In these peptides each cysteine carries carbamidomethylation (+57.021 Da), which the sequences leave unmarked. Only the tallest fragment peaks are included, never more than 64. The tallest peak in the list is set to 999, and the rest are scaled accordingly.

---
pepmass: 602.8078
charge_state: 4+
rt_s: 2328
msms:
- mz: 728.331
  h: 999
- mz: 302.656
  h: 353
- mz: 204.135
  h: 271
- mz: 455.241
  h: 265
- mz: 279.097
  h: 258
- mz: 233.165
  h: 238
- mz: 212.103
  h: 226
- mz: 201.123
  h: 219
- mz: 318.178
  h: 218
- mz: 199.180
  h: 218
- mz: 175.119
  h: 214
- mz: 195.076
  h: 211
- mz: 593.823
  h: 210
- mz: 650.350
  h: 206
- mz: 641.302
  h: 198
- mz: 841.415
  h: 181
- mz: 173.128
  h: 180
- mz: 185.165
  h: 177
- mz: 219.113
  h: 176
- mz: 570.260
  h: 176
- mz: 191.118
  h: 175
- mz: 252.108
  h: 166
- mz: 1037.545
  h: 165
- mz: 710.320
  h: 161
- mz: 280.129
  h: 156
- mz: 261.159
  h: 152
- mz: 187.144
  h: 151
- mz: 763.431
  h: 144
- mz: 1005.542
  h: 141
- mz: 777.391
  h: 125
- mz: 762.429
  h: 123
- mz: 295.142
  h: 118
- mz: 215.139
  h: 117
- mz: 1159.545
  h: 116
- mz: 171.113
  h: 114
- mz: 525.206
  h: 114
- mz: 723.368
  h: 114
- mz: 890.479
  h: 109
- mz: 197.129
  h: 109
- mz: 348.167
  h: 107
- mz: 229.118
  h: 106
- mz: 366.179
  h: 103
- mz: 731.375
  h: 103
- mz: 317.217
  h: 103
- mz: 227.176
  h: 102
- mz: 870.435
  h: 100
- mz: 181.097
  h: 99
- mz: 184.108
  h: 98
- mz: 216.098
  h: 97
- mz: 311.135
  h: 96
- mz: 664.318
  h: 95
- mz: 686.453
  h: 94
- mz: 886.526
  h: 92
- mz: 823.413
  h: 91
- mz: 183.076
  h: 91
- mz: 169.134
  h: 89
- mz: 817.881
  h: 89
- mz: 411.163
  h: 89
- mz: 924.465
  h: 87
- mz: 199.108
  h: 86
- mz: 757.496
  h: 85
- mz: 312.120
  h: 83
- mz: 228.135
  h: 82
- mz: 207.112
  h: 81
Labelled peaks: 204.135 -> y2+, 318.178 -> y3+, 455.241 -> y4+, 570.260 -> y5+, 641.302 -> y6+, 728.331 -> y7+, 841.415 -> y8+, 1159.545 -> y11+, 212.103 -> b2+, 710.320 -> y7-H2O+, 823.413 -> y8-H2O+, 817.881 -> y15-NH3++, 195.076 -> b2-NH3+, 295.142 -> b3-H2O+, 366.179 -> b4-H2O+, 184.108 -> a2+, 411.163 -> int. SADH
Possible peptides:
#1 NPTAFLLQNHLGNFLSADHNGK (0.90)
Chemical formula: C107H162N32O32 | Monoisotopic mass: 2407.2033 Da | Precursor error: -0.5 ppm | Explained intensity: 36% | Backbone bonds with an ion: 9 of 21 | Measured neutral mass: 2407.202 Da

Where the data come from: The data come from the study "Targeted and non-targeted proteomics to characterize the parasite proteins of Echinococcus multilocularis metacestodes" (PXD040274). Organism of origin: Echinococcus multilocularis. The peptides come from proteins digested with trypsin. Fragmentation was done with HCD.